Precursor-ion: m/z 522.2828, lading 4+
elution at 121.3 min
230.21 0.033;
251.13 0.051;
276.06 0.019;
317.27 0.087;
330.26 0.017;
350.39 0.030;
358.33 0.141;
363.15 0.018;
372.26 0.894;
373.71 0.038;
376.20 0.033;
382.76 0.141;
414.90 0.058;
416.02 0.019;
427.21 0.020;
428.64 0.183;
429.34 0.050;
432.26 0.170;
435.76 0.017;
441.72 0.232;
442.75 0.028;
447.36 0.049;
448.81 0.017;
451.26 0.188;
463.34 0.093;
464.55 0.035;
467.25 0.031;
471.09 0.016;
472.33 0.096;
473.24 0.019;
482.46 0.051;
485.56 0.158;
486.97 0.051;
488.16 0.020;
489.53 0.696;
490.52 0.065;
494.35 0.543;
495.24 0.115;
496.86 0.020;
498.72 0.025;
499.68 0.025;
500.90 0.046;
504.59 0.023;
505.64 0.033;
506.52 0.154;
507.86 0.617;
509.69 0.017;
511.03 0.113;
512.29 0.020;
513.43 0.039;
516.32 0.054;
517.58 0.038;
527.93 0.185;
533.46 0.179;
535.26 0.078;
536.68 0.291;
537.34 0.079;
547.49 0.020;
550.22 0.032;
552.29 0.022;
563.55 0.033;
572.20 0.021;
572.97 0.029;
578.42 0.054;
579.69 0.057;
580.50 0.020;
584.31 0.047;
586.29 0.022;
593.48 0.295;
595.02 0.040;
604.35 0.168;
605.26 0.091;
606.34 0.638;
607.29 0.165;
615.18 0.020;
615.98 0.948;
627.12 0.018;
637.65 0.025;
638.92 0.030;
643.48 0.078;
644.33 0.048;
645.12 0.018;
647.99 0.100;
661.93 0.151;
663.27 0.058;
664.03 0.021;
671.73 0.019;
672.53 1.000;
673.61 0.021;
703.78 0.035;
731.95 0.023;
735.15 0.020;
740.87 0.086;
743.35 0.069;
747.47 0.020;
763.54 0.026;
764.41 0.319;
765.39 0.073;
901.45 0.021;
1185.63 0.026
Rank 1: (tmt)-GTFAHLSELHC(cam)DK(tmt)L (0.99)
PTMs: a TMT 6/10/11-plex tag on the N-terminus, carbamidomethylation on C11 and a TMT 6/10/11-plex tag on K13
Chemical formula: C87[13C]8H150N22[15N]2O26S
Monoisotopic mass: 2085.1083 Da
Cleavages seen: 9 of 13
Neutral mass: 2085.102 Da
Specificity: one end was not made by the enzyme
Annotation: 372.26 [b5^2] | 382.76 [y4^2] | 428.64 [b6^2] | 441.72 [b10^3] | 451.26 [y5^2] | 463.34 [b7-H2O^2] | 472.33 [b7^2 or y2-NH3] | 489.53 [y2] | 490.52 [y2 M+1] | 494.35 [y10^3] | 507.86 [y6^2] | 527.93 [b8-H2O^2] | 533.46 [b12^3] | 535.26 [b3] | 536.68 [b8^2] | 593.48 [b9^2] | 604.35 [y3] | 606.34 [b4] | 607.29 [b4 M+1] | 615.98 [y8^2] | 661.93 [b10^2] | 672.53 [y9^2] | 740.87 [y10^2] | 743.35 [b5] | 764.41 [y4] | 765.39 [y4 M+1] | 901.45 [y5] | 1185.63 [b9]

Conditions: Species sampled: Rattus norvegicus. Recorded for this sample: strain: Han Wistar (RjHan:WI); time: 12 weeks on diet; diet: CDAA and CSAA animals mixed in one TMT plex. Proteolytic enzyme: trypsin. Instrument used: Orbitrap Fusion Lumos. Fragmentation used: CID. Fragment m/z values are accurate only to about 0.5.